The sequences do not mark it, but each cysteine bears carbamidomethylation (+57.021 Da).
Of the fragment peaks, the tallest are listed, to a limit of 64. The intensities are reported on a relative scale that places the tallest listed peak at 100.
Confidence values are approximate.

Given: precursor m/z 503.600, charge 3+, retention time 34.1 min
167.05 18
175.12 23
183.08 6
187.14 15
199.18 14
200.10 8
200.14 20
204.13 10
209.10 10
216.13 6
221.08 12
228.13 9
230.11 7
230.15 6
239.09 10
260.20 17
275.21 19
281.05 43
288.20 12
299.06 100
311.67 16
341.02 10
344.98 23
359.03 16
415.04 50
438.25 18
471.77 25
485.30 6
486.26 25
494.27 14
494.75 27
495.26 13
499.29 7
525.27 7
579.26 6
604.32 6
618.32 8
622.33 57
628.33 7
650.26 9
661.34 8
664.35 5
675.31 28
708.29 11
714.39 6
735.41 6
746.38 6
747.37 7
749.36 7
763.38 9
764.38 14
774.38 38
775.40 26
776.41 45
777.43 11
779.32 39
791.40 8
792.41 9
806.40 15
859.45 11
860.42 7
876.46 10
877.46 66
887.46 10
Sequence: KAQMSEVLPSPHGK - 98%
PTMs: none | Elemental formula: C65H109N19O20S | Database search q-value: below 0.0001 | Species: Cricetulus griseus | Neutral mass: 1507.778 Da
What each peak is: 622.33 [y6], 774.38 [b7], 675.31 [b6], 200.14 [b2], 438.25 [y4], 311.67 [y6^2+], 887.46 [b8], 204.13 [y2], 525.27 [y5], 746.38 [a7], 735.41 [y7], 604.32 [y6-H2O]

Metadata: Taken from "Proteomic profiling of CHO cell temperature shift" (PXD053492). Origin (species): Cricetulus griseus. Recorded for this sample: strain: CHO-K1 (monoclonal antibody producing); material: cells; medium: SFM-II; treatment: 37 °C (no shift). Protein digestion was performed with trypsin. Acquisition: HCD on Orbitrap Eclipse.